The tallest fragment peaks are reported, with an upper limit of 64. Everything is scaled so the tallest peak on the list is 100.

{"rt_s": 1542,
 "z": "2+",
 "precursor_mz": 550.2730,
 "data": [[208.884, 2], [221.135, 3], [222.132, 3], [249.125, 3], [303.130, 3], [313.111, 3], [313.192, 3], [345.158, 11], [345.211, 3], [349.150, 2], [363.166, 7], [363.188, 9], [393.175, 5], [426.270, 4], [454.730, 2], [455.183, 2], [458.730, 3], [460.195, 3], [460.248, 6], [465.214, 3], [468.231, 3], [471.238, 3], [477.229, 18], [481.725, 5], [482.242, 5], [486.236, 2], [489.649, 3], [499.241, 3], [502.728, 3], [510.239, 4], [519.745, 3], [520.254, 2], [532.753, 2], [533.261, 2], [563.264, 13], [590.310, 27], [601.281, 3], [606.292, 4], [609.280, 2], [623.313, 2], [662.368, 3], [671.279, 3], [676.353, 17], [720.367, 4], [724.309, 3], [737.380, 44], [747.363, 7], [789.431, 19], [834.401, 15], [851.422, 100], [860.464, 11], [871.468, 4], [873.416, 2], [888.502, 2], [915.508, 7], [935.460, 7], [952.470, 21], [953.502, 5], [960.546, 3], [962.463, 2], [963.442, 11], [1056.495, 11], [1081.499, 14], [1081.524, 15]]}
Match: FTNFINSEK
Match probability: 0.99
Mods: none
Monoisotopic mass: 1098.5346 Da
Mass error: -2.8 ppm
Intensity explained: 54%
Backbone bonds with an ion: 6 of 8
Protein: TonB-dependent receptor (CCNA_03549, A0A0H3CBV8)
Protein positions: 723-731
Order not shown by the fragments: S7-K9
Interpreted peaks: 363.188 = y3, 477.229 = y4, 590.310 = y5, 737.380 = y6, 851.422 = y7, 952.470 = y8, 249.125 = b2, 363.166 = b3, 510.239 = b4, 623.313 = b5, 460.195 = y4-NH3, 720.367 = y6-NH3, 834.401 = y7-NH3, 935.460 = y8-NH3, 468.231 = y8-NH3 2+, 345.158 = b3-H2O, 606.292 = b5-NH3

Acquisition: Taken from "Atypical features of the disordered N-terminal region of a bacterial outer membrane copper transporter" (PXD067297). The material is from Caulobacter vibrioides NA1000. Cleaved with trypsin. For these measurements the instrument was timsTOF Pro.